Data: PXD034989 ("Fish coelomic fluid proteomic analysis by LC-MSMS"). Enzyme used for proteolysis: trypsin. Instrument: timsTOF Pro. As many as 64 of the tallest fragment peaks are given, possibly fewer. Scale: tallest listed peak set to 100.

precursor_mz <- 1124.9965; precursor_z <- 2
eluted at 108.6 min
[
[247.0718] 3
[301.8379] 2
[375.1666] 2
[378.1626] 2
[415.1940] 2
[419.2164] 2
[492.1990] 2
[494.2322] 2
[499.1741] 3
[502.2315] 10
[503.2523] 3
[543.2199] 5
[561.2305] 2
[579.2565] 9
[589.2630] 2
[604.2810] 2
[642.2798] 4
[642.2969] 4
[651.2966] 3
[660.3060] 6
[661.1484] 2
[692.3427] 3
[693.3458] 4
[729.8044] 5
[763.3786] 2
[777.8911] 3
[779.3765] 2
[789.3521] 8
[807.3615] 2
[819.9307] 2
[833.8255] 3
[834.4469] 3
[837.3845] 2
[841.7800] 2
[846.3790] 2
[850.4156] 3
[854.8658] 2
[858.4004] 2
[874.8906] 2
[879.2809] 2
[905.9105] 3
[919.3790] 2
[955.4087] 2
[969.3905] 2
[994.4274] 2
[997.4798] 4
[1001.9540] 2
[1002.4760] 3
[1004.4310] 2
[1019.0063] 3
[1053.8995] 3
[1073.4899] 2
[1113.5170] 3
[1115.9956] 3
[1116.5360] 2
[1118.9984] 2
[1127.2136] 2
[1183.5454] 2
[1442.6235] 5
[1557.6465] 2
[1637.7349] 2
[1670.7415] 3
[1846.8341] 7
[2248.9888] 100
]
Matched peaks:
579.2565 → y5
692.3427 → y6
763.3786 → y7
850.4156 → y8
997.4798 → y9
1183.5454 → y11
1442.6235 → y14
1846.8341 → y18
1001.9540 → y20^2
247.0718 → b2
502.2315 → b5
589.2630 → b6
660.3060 → b7
807.3615 → b8
1557.6465 → b16
1670.7415 → b17
642.2969 → b7-H2O
789.3521 → b8-H2O
846.3790 → b9-H2O
779.3765 → a8
1115.9956 → precursor-H2O^2
2248.9888 → precursor
Candidates:
#1 DMGVVSAFGDSADFSAISEDTK	0.99
Mods: none | Molecular formula: C95H145N23O38S | Mass error: -2.5 ppm | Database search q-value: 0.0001 | Protein: Alpha-1-antiproteinase-like protein (antiprot1, A0A8C7PFG9) | Protein positions: 349-370 | Neutral mass: 2247.978 Da | Stretches of unproven order: D1-M2, G3-V4, G9-S11, A12-D13, S18-K22